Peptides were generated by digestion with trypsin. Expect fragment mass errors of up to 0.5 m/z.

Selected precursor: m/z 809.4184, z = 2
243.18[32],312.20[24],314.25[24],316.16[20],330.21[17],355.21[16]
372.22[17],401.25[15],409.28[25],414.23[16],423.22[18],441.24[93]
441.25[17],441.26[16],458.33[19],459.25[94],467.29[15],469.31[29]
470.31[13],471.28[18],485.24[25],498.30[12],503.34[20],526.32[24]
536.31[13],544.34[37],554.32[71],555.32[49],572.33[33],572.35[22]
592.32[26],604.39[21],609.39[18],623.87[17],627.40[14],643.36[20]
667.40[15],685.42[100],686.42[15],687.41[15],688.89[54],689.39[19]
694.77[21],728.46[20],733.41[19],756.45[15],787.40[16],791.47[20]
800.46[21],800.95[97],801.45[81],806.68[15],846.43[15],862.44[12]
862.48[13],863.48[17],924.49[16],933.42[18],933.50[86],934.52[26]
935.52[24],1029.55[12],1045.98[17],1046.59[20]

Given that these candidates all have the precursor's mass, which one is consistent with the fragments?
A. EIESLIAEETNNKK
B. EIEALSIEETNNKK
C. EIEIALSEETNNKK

A

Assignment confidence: confident
Ion assignments: 243.18 [b2]; 372.22 [b3]; 441.24 [b4-H2O]; 459.25 [b4]; 467.29 [y8²⁺]; 503.34 [y4]; 544.34 [a5]; 554.32 [b5-H2O]; 572.33 [b5]; 604.39 [y5]; 623.87 [y11²⁺]; 667.40 [b6-H2O]; 685.42 [b6]; 686.42 [b6+i]; 733.41 [y6]; 756.45 [b7]; 800.46 [p-H2O²⁺]; 862.48 [y7]; 933.50 [y8]; 934.52 [y8+i]; 1029.55 [y9-NH3]; 1046.59 [y9]